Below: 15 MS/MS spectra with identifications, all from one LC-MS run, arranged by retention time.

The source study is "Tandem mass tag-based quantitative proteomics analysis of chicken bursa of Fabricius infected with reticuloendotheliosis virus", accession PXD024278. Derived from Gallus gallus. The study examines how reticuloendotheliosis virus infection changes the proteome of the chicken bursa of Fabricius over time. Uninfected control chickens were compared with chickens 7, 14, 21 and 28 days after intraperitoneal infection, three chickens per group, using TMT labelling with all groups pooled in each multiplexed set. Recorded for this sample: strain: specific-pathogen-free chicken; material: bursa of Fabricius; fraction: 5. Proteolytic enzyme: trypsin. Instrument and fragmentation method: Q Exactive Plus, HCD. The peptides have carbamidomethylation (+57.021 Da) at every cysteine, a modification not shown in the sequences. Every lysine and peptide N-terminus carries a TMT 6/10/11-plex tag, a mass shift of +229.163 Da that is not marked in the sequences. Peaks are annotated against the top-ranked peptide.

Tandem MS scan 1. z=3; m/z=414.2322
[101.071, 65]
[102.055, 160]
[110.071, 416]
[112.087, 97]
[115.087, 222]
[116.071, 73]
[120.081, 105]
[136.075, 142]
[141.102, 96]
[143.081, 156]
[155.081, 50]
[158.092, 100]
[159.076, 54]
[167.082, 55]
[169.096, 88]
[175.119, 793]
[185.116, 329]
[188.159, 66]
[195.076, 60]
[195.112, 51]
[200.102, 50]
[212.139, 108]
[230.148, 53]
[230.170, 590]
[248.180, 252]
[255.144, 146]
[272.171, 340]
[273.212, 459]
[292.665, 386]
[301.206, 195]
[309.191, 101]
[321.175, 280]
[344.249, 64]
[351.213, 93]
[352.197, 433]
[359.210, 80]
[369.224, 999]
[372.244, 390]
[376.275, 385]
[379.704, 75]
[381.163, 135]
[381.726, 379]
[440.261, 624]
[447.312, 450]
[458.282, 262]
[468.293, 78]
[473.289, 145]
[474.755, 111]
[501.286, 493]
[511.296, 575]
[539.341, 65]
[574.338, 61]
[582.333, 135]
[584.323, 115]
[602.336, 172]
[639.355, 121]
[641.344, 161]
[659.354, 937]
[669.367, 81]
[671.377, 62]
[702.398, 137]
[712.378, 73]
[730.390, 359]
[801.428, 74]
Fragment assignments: 102.055: imm E, 112.087: imm R-NH3, 115.087: int(AA-CO), 141.102: int(AP-CO), 143.081: int(AA), 158.092: y1-NH3+, 159.076: int(TG), 169.096: int(AP), 175.119: y1+, 185.116: y3++, 195.112: int(PP), 200.102: int(GAA), 230.170: intact tag, 255.144: y2-NH3+, 272.171: y2+, 273.212: a1+, 301.206: b1+, 344.249: a2+, 351.213: y3-H2O+, 352.197: y3-NH3+, 369.224: y3+, 372.244: b2+, 440.261: y4+, 473.289: a3+, 501.286: b3+, 511.296: y5+, 574.338: a4+, 582.333: y6+, 584.323: b4-H2O+, 602.336: b4+, 639.355: y7+, 641.344: b5-H2O+, 659.354: b5+, 702.398: a6+, 712.378: b6-H2O+, 730.390: b6+, 801.428: b7+
Assignment: AAETGAAAPPR (almost certain, 99%)
Residues the ladder does not order: none

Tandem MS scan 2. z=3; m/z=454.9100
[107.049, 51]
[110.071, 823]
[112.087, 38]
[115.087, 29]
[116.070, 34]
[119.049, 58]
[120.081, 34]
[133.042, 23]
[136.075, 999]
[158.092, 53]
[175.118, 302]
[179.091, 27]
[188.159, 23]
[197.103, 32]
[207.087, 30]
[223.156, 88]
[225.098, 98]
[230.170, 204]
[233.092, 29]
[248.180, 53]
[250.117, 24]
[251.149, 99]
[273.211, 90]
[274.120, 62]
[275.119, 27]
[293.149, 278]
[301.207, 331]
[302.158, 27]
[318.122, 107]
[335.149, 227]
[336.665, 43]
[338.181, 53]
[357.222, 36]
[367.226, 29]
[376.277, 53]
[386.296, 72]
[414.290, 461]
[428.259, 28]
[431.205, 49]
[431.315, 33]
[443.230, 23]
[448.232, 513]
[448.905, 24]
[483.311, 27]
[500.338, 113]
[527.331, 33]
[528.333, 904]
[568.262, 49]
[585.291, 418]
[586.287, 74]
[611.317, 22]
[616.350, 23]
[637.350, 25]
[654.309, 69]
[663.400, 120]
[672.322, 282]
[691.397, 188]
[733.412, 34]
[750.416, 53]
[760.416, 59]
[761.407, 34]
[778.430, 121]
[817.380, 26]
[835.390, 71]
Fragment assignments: 110.071: imm H, 112.087: imm R-NH3, 133.042: imm C(cam), 136.075: imm Y, 158.092: y1-NH3+, 175.118: y1+, 197.103: int(SH-CO), 207.087: int(SH-H2O), 223.156: int(HL-CO), 225.098: int(SH), 230.170: intact tag, 251.149: int(HL), 273.211: a1+, 274.120: int(LC), 293.149: y4++, 301.207: b1+, 318.122: y2-NH3+, 335.149: y2+, 336.665: y5++, 338.181: int(SHL), 386.296: a2+, 414.290: b2+, 431.205: y3-NH3+, 448.232: y3+, 448.905: prec-H2O+++, 500.338: a3+, 528.333: b3+, 568.262: y4-NH3+, 585.291: y4+, 586.287: b8-NH3++, 654.309: y5-H2O+, 663.400: a4+, 672.322: y5+, 691.397: b4+, 760.416: b5-H2O+, 761.407: b5-NH3+, 778.430: b5+, 817.380: y6-H2O+, 835.390: y6+
Assignment: ALNYSHLCR (almost certain, 99%)
Residues the ladder does not order: none

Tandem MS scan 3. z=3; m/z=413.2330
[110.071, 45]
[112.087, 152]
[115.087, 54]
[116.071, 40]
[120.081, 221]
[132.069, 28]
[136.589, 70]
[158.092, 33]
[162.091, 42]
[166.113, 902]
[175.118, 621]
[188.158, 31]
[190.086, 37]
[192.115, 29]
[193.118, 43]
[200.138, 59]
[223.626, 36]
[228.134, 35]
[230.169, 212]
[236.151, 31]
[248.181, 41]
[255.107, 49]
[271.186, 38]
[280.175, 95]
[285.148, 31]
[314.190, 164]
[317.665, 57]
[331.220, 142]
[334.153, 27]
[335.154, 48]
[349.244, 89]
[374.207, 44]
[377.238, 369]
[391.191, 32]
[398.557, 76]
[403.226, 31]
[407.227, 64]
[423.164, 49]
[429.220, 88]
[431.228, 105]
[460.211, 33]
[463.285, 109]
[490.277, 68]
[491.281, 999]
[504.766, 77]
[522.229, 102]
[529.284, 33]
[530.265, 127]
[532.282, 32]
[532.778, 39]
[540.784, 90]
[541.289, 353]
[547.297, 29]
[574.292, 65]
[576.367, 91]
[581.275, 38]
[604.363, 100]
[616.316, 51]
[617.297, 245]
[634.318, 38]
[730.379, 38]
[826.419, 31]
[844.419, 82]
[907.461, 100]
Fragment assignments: 112.087: imm R-NH3, 120.081: imm F, 158.092: y1-NH3+, 166.113: y2++, 175.118: y1+, 200.138: int(NI-CO), 223.626: y3++, 228.134: int(NI), 230.169: intact tag, 314.190: y2-NH3+, 317.665: y5++, 331.220: y2+, 349.244: a1+, 374.207: y6++, 377.238: b1+, 407.227: prec-H2O+++, 429.220: y3-NH3+, 431.228: y7++, 460.211: int(STDR), 463.285: a2+, 491.281: b2+, 529.284: y4-H2O+, 530.265: y4-NH3+, 532.282: b7++, 547.297: y4+, 576.367: a3+, 604.363: b3+, 616.316: y5-H2O+, 617.297: y5-NH3+, 634.318: y5+, 730.379: y6-NH3+, 844.419: y7-NH3+, 907.461: b6+
Assignment: FNISTDRR (almost certain, 99%)
Residues the ladder does not order: none

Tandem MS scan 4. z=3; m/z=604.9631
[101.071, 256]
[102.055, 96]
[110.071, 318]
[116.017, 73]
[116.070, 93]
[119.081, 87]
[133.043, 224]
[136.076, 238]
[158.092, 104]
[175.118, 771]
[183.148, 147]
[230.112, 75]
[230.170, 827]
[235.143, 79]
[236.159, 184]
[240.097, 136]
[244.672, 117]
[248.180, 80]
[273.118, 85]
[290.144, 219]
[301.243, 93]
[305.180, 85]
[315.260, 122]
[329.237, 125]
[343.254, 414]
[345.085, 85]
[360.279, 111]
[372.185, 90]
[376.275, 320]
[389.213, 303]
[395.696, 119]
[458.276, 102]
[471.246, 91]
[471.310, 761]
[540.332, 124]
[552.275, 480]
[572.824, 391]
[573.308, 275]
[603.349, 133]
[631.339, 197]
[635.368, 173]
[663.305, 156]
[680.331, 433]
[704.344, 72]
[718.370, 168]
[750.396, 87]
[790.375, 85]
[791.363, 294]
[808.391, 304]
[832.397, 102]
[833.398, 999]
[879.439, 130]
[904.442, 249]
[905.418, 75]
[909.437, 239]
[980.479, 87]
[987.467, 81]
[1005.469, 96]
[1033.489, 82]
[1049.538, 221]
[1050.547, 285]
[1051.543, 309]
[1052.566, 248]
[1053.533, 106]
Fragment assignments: 101.071: imm Q, 133.043: imm C(cam), 136.076: imm Y, 158.092: y1-NH3+, 175.118: y1+, 230.112: int(TQ), 230.170: intact tag, 273.118: y2-NH3+, 290.144: y2+, 315.260: a1+, 343.254: b1+, 372.185: y3-NH3+, 389.213: y3+, 395.696: y6-H2O++, 471.310: b2+, 552.275: y4+, 603.349: a3+, 631.339: b3+, 663.305: y5-NH3+, 680.331: y5+, 718.370: b4+, 790.375: y6-H2O+, 791.363: y6-NH3+, 808.391: y6+, 833.398: b5+, 904.442: b6+, 909.437: y7+, 980.479: y8+, 987.467: b7-H2O+
Assignment: IQCSDATQQYVDR (almost certain, 99%)
Residues the ladder does not order: none

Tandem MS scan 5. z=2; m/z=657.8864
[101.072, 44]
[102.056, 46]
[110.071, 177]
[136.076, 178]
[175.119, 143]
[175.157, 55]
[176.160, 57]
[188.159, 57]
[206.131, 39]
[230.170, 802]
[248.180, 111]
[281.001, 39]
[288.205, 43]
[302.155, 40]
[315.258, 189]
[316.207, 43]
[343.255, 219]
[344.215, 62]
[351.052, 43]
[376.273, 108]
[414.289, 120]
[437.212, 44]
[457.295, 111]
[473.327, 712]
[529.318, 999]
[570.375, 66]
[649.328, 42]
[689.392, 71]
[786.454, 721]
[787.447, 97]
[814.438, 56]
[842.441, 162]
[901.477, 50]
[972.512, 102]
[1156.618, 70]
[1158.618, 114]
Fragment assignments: 102.056: imm E, 230.170: intact tag, 315.258: a1+, 343.255: b1+, 376.273: y1+, 414.289: b2+, 473.327: y2+, 529.318: b3+, 689.392: y4+, 786.454: y5+, 842.441: b6+, 901.477: y6+, 972.512: y7+
Assignment: IADPSEPK (almost certain, 99%)
Residues the ladder does not order: S5-E6

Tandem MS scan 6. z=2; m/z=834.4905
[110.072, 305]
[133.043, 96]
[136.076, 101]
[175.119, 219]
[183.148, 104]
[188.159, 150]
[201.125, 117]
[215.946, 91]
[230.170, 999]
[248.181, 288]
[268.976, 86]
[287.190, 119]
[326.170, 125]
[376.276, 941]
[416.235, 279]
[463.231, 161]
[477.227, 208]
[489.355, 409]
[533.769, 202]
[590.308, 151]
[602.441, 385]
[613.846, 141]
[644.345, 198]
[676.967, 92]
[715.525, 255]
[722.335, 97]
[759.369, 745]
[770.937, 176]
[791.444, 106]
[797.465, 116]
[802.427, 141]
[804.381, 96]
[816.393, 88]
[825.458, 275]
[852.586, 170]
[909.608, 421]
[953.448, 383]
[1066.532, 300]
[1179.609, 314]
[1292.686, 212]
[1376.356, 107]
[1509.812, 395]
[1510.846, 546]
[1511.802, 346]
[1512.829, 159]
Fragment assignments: 110.072: imm H, 230.170: intact tag, 287.190: b1+, 376.276: y1+, 416.235: b2+, 477.227: b7++, 489.355: y2+, 533.769: b8++, 590.308: b9++, 602.441: y3+, 644.345: b4+, 715.525: y4+, 759.369: b5+, 816.393: b6+, 852.586: y5+, 909.608: y6+, 953.448: b7+, 1066.532: b8+, 1179.609: b9+, 1292.686: b10+
Assignment: GEVEDGHLLLK (almost certain, 99%)
Residues the ladder does not order: V3-E4

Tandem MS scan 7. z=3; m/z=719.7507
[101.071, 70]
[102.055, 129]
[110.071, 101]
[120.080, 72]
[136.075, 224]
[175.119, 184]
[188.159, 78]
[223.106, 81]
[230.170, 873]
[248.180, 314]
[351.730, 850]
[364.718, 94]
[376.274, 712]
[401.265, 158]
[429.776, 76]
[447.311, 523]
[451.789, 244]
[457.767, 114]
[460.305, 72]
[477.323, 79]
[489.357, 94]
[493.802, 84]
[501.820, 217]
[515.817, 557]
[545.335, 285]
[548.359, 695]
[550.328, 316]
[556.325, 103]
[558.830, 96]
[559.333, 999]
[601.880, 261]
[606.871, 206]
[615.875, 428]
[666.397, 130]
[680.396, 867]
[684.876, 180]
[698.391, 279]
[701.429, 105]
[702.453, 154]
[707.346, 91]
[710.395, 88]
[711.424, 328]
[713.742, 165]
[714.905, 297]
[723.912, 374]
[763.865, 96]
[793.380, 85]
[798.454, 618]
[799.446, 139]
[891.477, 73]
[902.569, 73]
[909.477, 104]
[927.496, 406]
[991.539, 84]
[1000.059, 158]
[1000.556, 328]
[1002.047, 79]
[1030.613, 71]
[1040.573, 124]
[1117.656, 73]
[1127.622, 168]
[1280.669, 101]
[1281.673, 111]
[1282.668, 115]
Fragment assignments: 101.071: imm Q, 102.055: imm E, 136.075: imm Y, 230.170: intact tag, 351.730: b2++, 376.274: y1+, 401.265: b3++, 447.311: y2+, 451.789: b4++, 515.817: b5++, 548.359: y3+, 550.328: b6-H2O++, 559.333: b6++, 606.871: b7-H2O++, 615.875: b7++, 680.396: b8++, 702.453: b2+, 711.424: y4+, 713.742: prec-H2O+++, 714.905: b9-H2O++, 723.912: b9++, 798.454: y5+, 891.477: b12++, 902.569: b4+, 909.477: y6-H2O+, 927.496: y6+, 1040.573: y7+, 1117.656: b6+
Assignment: KDVTQSLESYTAK (almost certain, 99%)
Residues the ladder does not order: K1-D2

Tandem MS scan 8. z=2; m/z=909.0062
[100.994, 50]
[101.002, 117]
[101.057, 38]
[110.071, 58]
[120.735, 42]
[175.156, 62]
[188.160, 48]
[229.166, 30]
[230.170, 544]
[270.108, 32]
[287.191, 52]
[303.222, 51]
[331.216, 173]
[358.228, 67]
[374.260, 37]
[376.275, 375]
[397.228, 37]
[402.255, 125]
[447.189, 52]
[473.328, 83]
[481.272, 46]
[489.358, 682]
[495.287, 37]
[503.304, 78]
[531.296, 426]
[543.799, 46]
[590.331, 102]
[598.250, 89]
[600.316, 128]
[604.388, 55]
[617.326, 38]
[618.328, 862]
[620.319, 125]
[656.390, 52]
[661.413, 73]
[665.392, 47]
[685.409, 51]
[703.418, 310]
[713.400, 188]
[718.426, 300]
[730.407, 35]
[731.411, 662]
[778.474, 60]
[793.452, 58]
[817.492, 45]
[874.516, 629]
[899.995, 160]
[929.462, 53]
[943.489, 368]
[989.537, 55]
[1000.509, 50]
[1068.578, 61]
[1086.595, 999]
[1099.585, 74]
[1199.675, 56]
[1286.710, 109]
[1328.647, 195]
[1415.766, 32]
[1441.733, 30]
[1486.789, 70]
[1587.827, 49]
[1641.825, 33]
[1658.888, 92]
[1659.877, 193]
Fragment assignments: 230.170: intact tag, 270.108: int(PDG), 303.222: a1+, 331.216: b1+, 374.260: a2+, 376.275: y1+, 402.255: b2+, 489.358: y2+, 503.304: a3+, 531.296: b3+, 543.799: y9++, 590.331: a4+, 600.316: b4-H2O+, 604.388: y3+, 618.328: b4+, 703.418: a5+, 713.400: b5-H2O+, 718.426: y5+, 731.411: b5+, 817.492: y6+, 874.516: y7+, 899.995: prec-H2O++, 943.489: b7+, 989.537: y8+, 1000.509: b8+, 1068.578: y9-H2O+, 1086.595: y9+, 1099.585: b9+, 1199.675: y10+, 1286.710: y11+, 1328.647: b12+, 1441.733: b13+, 1486.789: y13+
Assignment: TAESIPDGVGGDIK (almost certain, 99%)
Residues the ladder does not order: none

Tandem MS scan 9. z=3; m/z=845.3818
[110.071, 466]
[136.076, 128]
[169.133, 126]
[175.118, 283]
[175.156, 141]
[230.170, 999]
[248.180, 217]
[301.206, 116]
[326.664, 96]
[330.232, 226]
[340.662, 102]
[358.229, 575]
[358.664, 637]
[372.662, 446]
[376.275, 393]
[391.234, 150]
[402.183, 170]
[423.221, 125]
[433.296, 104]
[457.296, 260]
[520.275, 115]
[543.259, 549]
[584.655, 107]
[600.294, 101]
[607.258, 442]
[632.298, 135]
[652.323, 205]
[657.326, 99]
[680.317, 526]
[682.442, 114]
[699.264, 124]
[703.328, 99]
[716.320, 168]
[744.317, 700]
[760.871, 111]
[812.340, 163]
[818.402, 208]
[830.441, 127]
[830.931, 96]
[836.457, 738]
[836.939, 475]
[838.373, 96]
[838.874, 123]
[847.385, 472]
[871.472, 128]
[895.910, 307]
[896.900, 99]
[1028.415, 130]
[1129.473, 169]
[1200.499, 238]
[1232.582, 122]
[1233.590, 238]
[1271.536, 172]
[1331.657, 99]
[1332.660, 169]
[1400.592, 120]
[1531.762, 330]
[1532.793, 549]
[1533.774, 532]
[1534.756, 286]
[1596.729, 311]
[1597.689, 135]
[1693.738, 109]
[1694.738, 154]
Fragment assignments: 110.071: imm H, 175.118: y1+, 230.170: intact tag, 372.662: b4++, 391.234: int(PPPV), 423.221: int(PPVE), 520.275: int(PPPVE), 543.259: b3-CH4SO+, 607.258: b3+, 632.298: b9++, 680.317: b4-CH4SO+, 699.264: y5+, 703.328: b11++, 716.320: a4+, 744.317: b4+, 812.340: y6+, 838.373: y15-H2O++, 838.874: y15-NH3++, 847.385: y15++, 895.910: y16++, 1028.415: y8+, 1129.473: y9+, 1200.499: y10+, 1271.536: y11+, 1400.592: y12+, 1596.729: y14+, 1693.738: y15+, 1694.738: y15+ iso1
Assignment: DM[Oxidation]DHPPPVEAATSELCGFCR (almost certain, 99%)
Residues the ladder does not order: D1-D3, P7-V8, S13-E14, C16-C19

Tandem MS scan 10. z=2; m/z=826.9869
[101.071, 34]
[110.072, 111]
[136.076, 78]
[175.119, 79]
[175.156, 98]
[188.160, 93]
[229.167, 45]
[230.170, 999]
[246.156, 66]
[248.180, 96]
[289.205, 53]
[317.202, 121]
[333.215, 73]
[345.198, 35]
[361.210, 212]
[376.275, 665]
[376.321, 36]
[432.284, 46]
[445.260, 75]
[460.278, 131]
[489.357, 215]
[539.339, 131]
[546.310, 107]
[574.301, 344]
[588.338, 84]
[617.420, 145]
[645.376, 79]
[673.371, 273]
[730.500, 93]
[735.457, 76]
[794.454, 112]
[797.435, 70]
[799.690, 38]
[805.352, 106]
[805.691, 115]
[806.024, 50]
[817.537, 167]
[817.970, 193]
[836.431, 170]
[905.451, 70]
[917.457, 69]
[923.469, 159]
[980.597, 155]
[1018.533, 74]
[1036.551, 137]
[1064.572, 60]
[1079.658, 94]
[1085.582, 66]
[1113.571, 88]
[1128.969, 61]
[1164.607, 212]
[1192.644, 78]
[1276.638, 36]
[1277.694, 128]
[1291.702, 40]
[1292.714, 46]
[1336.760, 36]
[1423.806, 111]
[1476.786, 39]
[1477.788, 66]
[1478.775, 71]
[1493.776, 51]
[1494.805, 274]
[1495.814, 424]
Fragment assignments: 101.071: imm Q, 136.076: imm Y, 230.170: intact tag, 289.205: a1+, 317.202: b1+, 376.275: y1+, 445.260: b2+, 489.357: y2+, 546.310: a3+, 574.301: b3+, 617.420: y3+, 645.376: a4+, 673.371: b4+, 730.500: y4+, 817.537: y5+, 817.970: prec-H2O++, 836.431: b5+, 905.451: b6-H2O+, 923.469: b6+, 980.597: y6+, 1018.533: b7-H2O+, 1036.551: b7+, 1079.658: y7+, 1164.607: b8+, 1277.694: b9+, 1336.760: y9+
Assignment: SQEVYSLQLK (almost certain, 99%)
Residues the ladder does not order: none

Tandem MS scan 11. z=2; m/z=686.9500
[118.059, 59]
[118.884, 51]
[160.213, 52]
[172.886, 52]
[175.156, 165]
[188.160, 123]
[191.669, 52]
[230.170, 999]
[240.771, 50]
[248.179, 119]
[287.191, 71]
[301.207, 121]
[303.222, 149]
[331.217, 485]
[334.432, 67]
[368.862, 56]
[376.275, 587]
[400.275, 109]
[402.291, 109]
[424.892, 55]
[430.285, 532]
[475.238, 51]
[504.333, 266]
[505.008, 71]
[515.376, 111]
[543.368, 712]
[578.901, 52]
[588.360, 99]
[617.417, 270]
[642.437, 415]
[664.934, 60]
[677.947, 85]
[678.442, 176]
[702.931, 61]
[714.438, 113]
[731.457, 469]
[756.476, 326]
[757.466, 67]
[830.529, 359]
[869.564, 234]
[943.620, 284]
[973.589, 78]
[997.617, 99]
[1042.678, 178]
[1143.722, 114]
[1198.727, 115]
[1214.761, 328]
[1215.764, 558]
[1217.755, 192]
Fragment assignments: 230.170: intact tag, 303.222: a1+, 331.217: b1+, 376.275: y1+, 402.291: a2+, 430.285: b2+, 504.333: y2+, 515.376: a3+, 543.368: b3+, 617.417: y3+, 642.437: b4+, 677.947: prec-H2O++, 714.438: y4-NH3+, 731.457: y4+, 756.476: b5+, 830.529: y5+, 869.564: b6+, 943.620: y6+, 997.617: b7+, 1042.678: y7+
Assignment: TVLVNLQK (almost certain, 99%)
Residues the ladder does not order: none

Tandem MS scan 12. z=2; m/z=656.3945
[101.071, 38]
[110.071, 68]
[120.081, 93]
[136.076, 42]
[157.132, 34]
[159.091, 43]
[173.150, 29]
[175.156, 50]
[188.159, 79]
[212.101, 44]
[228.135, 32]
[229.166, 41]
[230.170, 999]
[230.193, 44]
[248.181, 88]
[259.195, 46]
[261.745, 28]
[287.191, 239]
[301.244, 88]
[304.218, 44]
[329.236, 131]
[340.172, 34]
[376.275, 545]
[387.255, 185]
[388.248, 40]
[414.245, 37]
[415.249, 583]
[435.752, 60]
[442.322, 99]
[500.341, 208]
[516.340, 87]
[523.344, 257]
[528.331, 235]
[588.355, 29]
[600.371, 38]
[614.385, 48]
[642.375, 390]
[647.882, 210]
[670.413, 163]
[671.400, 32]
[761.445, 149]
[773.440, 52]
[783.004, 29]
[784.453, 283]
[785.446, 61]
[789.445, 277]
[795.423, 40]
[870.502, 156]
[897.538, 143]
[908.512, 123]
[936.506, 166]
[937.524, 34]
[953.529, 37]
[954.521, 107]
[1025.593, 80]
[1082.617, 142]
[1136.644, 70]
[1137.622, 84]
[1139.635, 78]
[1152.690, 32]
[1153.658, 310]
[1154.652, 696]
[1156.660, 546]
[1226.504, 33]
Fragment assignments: 101.071: imm Q, 120.081: imm F, 228.135: int(IN), 230.170: intact tag, 259.195: a1+, 287.191: b1+, 376.275: y1+, 387.255: a2+, 415.249: b2+, 500.341: a3+, 523.344: y2+, 528.331: b3+, 614.385: a4+, 642.375: b4+, 647.882: prec-NH3++, 670.413: y3+, 761.445: a5+, 784.453: y4+, 789.445: b5+, 897.538: y5+, 908.512: a6+, 936.506: b6+, 1025.593: y6+
Assignment: GQINFFK (almost certain, 99%)
Residues the ladder does not order: none

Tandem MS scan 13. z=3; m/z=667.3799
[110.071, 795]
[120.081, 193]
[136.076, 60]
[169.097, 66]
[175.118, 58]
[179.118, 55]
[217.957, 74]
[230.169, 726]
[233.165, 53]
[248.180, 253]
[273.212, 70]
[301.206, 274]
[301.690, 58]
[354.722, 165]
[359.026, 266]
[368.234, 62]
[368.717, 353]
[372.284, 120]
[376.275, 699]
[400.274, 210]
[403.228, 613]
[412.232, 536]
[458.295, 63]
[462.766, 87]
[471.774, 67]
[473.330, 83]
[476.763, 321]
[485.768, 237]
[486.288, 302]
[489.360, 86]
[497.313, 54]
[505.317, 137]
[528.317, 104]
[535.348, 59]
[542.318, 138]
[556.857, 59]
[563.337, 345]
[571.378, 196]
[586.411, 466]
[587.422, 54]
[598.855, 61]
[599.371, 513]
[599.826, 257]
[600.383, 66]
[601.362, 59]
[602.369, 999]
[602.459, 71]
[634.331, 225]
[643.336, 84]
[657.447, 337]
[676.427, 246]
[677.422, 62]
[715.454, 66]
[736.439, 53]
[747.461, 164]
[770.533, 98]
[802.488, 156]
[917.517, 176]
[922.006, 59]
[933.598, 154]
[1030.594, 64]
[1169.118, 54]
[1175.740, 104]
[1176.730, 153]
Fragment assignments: 110.071: imm H, 120.081: imm F, 230.169: intact tag, 273.212: a1+, 301.206: b1+, 301.690: y3++, 368.717: b5++, 376.275: y1+, 403.228: b6-H2O++, 412.232: b6++, 458.295: a3+, 476.763: b7-H2O++, 485.768: b7++, 486.288: b3+, 505.317: y2+, 542.318: b8++, 571.378: a4+, 599.371: b4+, 599.826: b9++, 602.369: y3+, 634.331: b10-H2O++, 643.336: b10++, 715.454: y4+, 736.439: b5+, 802.488: y5+, 917.517: y6+, 1030.594: y7+
Assignment: AANIHSFIDSLPEK (almost certain, 99%)
Residues the ladder does not order: A2-N3
Another precursor seems to contribute: AVYIAPLK, charge 2, m/z 666.94; its peaks: 400.274: b2+, 489.360: y2+, 563.337: b3+, 586.411: y3+, 657.447: y4+, 747.461: b5+, 770.533: y5+, 933.598: y6+

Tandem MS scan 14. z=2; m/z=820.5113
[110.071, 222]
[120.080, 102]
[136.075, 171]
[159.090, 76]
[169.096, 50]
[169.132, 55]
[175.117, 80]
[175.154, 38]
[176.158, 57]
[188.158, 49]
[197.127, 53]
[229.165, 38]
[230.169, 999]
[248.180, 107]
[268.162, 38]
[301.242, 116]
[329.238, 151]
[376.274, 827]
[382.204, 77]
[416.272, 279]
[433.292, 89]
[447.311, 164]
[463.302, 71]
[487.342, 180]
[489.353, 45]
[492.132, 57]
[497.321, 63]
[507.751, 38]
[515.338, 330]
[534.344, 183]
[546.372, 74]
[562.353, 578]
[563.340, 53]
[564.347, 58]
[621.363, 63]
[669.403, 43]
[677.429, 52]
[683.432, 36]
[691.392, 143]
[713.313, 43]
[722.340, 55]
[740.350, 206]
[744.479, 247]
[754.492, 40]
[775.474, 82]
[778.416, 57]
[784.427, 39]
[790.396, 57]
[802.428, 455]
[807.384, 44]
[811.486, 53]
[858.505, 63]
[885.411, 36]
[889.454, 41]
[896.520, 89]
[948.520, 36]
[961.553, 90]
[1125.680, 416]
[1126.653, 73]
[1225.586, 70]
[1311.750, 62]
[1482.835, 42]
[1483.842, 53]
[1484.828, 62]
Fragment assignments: 230.169: intact tag, 268.162: int(PGL), 301.242: a1+, 329.238: b1+, 376.274: y1+, 382.204: int(PGLN), 416.272: b2+, 447.311: y2+, 487.342: a3+, 515.338: b3+, 534.344: y3+, 563.340: y9++, 744.479: y5+, 1125.680: y9+
Assignment: VSVPGLNPISAK (almost certain, 99%)
Residues the ladder does not order: P4-N7, P8-I9

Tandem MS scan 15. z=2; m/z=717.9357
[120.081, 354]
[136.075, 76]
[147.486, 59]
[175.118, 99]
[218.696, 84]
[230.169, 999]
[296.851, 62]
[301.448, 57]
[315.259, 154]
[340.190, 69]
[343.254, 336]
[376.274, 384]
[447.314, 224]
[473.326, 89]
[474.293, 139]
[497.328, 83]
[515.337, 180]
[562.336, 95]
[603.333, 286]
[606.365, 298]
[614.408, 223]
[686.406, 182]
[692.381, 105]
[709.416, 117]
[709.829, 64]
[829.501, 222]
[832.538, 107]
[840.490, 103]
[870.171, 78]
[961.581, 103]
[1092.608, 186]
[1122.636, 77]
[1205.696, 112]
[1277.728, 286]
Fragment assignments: 230.169: intact tag, 315.259: a1+, 343.254: b1+, 376.274: y1+, 474.293: b2+, 603.333: b3+, 606.365: y3+, 709.416: prec-NH3++, 829.501: b5+, 832.538: y5+, 961.581: y6+, 1092.608: y7+
Assignment: LMELLTEK (almost certain, 99%)
Residues the ladder does not order: T6-E7